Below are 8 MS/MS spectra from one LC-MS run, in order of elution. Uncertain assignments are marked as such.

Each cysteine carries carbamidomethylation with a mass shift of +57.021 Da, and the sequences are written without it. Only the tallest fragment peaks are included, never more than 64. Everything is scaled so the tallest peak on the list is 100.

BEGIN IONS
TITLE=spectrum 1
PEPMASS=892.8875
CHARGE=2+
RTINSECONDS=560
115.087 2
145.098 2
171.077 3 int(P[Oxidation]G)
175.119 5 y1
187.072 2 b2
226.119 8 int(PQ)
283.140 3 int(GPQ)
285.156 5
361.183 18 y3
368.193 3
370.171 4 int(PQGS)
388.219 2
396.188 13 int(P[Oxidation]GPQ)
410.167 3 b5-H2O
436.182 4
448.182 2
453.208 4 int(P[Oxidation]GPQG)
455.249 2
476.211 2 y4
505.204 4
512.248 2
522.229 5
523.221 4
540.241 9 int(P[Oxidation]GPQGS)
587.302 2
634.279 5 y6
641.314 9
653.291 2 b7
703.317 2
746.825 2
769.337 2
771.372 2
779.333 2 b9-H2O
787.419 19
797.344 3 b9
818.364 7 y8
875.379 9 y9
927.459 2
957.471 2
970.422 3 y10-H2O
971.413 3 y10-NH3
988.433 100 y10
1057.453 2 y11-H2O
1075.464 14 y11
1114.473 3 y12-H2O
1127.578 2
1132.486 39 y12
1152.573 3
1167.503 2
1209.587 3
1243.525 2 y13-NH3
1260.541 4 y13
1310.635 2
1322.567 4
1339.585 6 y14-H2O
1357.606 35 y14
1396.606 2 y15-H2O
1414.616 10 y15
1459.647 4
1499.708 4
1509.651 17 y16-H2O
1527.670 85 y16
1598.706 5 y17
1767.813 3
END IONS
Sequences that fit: {"EGAP[Oxidation]GPQGSP[Oxidation]GPSGTDGER": "fairly high, 90%"}
Precursor mass error: -0.3 ppm; Protein: Collagen alpha-1(I) chain (LOC410038, A0A7M7TF43); Species: Apis mellifera

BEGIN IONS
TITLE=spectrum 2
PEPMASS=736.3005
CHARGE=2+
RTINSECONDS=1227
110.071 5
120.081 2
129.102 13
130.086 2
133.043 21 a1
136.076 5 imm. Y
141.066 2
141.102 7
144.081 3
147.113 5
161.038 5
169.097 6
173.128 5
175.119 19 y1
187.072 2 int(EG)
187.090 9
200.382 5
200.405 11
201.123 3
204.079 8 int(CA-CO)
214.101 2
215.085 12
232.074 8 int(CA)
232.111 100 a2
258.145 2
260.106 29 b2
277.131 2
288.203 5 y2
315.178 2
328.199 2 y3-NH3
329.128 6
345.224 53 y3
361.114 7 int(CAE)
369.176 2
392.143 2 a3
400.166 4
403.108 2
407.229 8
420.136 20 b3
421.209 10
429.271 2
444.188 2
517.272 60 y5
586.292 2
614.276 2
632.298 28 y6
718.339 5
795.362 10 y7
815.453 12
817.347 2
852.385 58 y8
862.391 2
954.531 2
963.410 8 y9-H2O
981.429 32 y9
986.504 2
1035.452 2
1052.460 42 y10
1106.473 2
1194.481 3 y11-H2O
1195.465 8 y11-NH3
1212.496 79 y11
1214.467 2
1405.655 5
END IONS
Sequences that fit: {"CVCAEGYN[Deamidated]GDGIR": "high, 99%"}
Precursor mass error: -0.2 ppm; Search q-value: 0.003; Protein: LOW QUALITY PROTEIN: nidogen-2 (LOC408797, A0A7M7L2C4); Species: Apis mellifera

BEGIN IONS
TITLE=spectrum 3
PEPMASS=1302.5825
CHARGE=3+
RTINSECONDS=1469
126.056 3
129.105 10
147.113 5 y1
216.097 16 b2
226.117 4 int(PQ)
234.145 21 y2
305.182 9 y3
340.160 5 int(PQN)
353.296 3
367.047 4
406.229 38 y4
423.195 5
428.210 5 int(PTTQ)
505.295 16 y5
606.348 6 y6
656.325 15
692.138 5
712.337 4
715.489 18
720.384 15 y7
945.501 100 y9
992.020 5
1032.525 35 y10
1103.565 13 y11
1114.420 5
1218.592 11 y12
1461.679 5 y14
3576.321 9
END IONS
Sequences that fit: {"NTSPTTQLNGNANSNANSNDNSLNN[Deamidated]QDASPQNTVTASK isolated at M+1": "low, 45%", "NTSPTTQLN[Deamidated]GNANSNANSNDNSLNNQDASPQNTVTASK isolated at M+1": "very low, 15%", "NTSPTTQLNGNANSNANSNDNSLNNQ[Deamidated]DASPQNTVTASK isolated at M+1": "very low, 10%", "something else": "very low, 30%"}

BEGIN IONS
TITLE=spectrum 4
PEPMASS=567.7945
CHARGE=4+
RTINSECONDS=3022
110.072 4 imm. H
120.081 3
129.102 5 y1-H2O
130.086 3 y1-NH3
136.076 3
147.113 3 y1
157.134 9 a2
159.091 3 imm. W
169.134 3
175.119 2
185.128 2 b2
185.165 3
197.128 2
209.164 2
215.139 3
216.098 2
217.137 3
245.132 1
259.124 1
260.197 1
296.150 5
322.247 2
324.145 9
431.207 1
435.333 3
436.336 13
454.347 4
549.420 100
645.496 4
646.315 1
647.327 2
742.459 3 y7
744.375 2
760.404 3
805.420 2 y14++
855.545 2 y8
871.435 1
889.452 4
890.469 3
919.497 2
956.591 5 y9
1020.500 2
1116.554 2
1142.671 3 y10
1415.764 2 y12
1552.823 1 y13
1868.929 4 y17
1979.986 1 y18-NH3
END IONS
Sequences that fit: {"AISQSGN[Deamidated]GHCLWTLTRPGLAK": "fairly high, 85%", "something else": "very low, 15%"}
Precursor mass error: +0.4 ppm; Protein: Carboxylic ester hydrolase (408395, A0A7M7TEU3); Species: Apis mellifera

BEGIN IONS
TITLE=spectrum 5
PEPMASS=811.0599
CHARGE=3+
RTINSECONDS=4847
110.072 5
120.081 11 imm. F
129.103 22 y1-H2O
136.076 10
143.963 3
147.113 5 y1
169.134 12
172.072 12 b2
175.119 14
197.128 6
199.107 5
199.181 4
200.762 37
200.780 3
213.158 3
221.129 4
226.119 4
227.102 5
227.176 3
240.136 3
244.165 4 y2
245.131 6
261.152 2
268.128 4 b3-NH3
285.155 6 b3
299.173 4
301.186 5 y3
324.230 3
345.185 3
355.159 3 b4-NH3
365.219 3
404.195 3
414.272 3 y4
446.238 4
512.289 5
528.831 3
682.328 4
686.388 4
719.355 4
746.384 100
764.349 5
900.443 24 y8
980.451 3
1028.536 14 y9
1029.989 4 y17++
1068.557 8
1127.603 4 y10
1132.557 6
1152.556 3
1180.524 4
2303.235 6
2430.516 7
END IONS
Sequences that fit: {"NGISPEQFDEWVKPEEMIGPK isolated at M+1": "high, 99%"}
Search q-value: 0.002; Protein: fumarate hydratase (LOC724321, A0A7M7MPS0); Species: Apis mellifera

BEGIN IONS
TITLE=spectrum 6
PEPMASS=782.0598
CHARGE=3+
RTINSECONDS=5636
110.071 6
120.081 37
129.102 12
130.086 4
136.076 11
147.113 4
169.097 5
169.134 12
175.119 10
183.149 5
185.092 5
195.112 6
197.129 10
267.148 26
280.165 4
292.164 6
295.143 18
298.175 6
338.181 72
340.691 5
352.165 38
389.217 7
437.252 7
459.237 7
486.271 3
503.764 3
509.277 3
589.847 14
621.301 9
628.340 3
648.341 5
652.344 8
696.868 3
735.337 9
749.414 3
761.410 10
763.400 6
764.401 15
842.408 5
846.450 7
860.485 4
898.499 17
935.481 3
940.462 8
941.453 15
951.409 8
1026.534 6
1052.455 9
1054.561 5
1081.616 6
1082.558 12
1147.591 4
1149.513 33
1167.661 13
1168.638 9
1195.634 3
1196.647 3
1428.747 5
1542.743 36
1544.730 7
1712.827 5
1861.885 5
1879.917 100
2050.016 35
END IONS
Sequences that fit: no confident match

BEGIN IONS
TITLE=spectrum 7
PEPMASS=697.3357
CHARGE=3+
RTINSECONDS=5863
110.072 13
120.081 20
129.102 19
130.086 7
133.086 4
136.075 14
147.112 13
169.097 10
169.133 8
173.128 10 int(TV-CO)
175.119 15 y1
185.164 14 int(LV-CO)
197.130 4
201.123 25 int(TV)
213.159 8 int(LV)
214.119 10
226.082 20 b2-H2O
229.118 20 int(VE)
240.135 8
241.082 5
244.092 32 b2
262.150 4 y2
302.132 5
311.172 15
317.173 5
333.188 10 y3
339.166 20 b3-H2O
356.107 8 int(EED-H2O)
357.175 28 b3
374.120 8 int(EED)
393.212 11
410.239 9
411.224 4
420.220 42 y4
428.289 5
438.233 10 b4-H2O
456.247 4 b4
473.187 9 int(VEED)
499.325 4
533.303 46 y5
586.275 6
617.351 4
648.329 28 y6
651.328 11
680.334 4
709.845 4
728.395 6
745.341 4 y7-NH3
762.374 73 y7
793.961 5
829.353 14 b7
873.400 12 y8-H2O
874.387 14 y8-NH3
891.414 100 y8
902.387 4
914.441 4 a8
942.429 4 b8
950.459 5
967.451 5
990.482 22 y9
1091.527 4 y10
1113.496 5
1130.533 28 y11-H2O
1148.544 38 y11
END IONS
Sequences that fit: {"ENLVEEDIGTVENDLSASR": "high, 99%"}
Precursor mass error: +2.0 ppm; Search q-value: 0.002; Protein: Heat shock protein 83 (412150, A0A7M7R608); Species: Apis mellifera

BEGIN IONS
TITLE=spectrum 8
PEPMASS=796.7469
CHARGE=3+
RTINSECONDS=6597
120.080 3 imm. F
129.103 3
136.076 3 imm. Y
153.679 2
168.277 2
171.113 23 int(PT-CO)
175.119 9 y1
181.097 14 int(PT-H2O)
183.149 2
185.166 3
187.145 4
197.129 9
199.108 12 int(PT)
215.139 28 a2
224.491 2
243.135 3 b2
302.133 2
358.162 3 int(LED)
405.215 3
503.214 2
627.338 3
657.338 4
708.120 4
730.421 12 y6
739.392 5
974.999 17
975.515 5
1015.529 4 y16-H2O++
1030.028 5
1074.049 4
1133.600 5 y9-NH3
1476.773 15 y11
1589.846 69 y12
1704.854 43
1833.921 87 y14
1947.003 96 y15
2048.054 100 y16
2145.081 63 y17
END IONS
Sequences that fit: {"ELPTLEDLYYTYRPTPLFR isolated at M+1": "high, 99%"}
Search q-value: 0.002; Protein: Apolipophorins (LOC408961, A0A7M7SQ18); Species: Apis mellifera

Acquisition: The sample was obtained from Apis mellifera. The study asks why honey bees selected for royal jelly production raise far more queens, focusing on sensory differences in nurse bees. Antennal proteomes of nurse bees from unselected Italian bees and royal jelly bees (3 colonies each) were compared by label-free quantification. Peptides were produced with trypsin as the protease. Instrument: Q Exactive.